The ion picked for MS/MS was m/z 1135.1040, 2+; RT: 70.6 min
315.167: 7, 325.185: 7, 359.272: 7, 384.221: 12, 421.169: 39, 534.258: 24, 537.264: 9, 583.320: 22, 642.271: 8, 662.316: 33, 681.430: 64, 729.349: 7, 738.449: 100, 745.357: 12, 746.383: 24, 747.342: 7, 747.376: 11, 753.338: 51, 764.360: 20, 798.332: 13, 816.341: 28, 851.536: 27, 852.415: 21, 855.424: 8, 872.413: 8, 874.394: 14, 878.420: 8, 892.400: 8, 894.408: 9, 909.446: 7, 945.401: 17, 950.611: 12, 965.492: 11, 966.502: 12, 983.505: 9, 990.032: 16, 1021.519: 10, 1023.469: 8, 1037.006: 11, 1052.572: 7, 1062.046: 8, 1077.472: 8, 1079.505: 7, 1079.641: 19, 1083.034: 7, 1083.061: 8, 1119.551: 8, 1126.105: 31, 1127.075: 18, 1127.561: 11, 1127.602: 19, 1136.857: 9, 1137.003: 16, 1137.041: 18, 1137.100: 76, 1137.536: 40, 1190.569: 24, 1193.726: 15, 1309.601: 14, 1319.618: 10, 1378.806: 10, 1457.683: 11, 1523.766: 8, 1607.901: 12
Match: unassigned

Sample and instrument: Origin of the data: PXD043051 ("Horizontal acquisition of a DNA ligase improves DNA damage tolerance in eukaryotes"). Source species: Adineta vaga. Sample details: material: whole animal soluble protein extract. Enzyme: trypsin. Which instrument? timsTOF Pro.